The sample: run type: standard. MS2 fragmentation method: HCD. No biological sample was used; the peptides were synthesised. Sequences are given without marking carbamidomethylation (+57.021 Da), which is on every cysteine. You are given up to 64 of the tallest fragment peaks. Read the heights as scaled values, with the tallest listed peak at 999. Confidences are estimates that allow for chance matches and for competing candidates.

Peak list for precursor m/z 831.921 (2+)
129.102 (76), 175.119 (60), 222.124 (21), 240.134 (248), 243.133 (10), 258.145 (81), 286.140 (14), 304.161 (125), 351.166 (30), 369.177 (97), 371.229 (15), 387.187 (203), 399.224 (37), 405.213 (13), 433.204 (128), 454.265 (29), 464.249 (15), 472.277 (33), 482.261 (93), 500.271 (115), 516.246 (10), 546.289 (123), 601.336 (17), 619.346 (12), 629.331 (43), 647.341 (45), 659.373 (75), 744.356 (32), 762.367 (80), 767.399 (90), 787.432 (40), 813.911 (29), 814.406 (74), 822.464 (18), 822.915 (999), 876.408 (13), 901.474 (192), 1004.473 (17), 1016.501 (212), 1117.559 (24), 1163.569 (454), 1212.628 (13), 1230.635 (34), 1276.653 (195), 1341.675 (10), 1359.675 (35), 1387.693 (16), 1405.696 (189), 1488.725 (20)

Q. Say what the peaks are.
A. 175.119 y1; 240.134 b2-18; 243.133 int. EI; 258.145 b2; 304.161 y2; 369.177 b3-18; 371.229 int. KEI; 387.187 b3; 433.204 y3; 472.277 a4; 482.261 b4-18; 500.271 b4; 546.289 y4; 619.346 a5; 629.331 b5-18; 647.341 b5; 659.373 y5; 744.356 b6-18; 762.367 b6; 767.399 y12^2+; 787.432 y6; 822.915 precursor-18^2+; 876.408 b7; 901.474 y7; 1004.473 b8; 1016.501 y8; 1117.559 b9; 1163.569 y9; 1212.628 b10-18; 1230.635 b10; 1276.653 y10; 1341.675 b11-18; 1359.675 b11; 1387.693 y11-18; 1405.696 y11; 1488.725 b12

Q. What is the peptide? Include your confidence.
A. {"EKEIFDNQLLEER": "confident"}

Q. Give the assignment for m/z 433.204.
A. m/z 433.204 is y3: the last 3 residues (EER), charge 1+.